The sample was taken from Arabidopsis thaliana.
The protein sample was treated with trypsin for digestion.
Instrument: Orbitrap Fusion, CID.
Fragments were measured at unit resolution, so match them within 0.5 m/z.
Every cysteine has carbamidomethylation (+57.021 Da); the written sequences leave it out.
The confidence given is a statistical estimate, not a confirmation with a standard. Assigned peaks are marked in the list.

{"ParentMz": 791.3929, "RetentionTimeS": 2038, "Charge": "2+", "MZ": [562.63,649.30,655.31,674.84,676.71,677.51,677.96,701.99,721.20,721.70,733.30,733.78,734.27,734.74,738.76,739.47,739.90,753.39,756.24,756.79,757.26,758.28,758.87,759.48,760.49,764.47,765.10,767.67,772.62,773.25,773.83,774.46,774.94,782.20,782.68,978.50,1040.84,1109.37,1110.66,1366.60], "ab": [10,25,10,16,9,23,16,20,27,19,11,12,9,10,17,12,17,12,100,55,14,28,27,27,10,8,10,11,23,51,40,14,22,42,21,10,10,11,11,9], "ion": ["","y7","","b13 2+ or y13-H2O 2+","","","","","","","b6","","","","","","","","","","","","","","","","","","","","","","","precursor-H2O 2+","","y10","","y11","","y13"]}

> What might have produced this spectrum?
1) SKQEMESISTGLGSK (confidence 99%)

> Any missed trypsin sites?
Total missed: 1 (after K2).

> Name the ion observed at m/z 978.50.
At m/z 978.50: y10, corresponding to the last 10 residues (ESISTGLGSK), charge 1+.